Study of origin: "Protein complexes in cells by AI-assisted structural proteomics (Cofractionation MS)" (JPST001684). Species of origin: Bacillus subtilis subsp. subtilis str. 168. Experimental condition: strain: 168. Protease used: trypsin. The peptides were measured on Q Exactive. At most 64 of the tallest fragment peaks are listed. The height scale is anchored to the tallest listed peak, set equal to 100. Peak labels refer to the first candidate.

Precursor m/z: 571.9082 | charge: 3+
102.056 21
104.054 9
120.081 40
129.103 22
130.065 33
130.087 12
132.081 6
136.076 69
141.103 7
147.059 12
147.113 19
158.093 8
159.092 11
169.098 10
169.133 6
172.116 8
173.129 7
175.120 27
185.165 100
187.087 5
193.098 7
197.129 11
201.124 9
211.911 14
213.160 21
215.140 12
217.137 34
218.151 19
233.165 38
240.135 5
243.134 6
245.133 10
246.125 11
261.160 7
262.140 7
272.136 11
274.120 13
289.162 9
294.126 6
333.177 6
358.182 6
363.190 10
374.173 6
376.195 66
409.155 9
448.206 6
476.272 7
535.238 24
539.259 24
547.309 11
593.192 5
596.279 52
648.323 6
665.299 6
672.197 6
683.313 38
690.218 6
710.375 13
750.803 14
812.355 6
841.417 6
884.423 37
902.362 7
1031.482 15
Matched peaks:
- immonium E, 102.056
- immonium Y, 136.076
- y1-NH3, 158.093
- immonium W, 159.092
- int. IS-CO, 173.129
- y1, 175.120
- a2, 185.165
- int. IS, 201.124
- b2, 213.160
- int. SW-CO, 246.125
- y2-NH3, 272.136
- int. SW, 274.120
- y2, 289.162
- y3-H2O, 358.182
- y3, 376.195
- y4, 539.259
- y5, 596.279
- y6-H2O, 665.299
- y6, 683.313
- y7, 812.355
- b7, 902.362
Call: VISWYDNESGYSNR with an aluminium ion in place of three protons (+23.958 Da) (unlocalised) 0.90